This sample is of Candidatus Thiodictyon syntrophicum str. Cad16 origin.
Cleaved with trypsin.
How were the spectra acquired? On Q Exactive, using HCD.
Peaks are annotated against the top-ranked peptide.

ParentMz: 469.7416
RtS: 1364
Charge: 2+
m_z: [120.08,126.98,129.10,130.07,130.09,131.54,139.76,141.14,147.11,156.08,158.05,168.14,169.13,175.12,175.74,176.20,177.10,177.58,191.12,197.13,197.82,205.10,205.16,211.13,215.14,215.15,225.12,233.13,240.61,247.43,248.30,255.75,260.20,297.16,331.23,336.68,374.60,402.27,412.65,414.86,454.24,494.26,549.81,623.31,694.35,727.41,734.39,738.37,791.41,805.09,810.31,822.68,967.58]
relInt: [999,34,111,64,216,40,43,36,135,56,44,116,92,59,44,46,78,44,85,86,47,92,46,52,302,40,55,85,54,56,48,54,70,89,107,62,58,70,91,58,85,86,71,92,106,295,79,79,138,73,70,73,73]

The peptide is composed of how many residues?
9 residues in total.

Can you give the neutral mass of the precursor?
937.469 Da. Working: subtract the proton mass 1.00728 from the m/z, then multiply by 2.

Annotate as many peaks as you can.
147.11  y1
260.20  y2
331.23  y3
402.27  y4
734.39  y7
791.41  y8
205.10  b2
129.10  y1-H2O
130.09  y1-NH3
727.41  y8-CH4SO
177.10  a2
120.08  imm(F)

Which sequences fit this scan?
FGNM(ox)AAALK
Confidence: high, 99%
Competing matches: none

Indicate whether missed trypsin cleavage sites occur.
Missed sites: 0.

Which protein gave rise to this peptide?
NAD(P)H:quinone oxidoreductase, type IV (THSYN_25775, A0A2K8UEP9), residues 80 to 88.

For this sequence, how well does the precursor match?
theoretical_mz=469.7418; error=-0.5 ppm.

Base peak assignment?
mz=120.08; ion=imm(F); description=the immonium ion of phenylalanine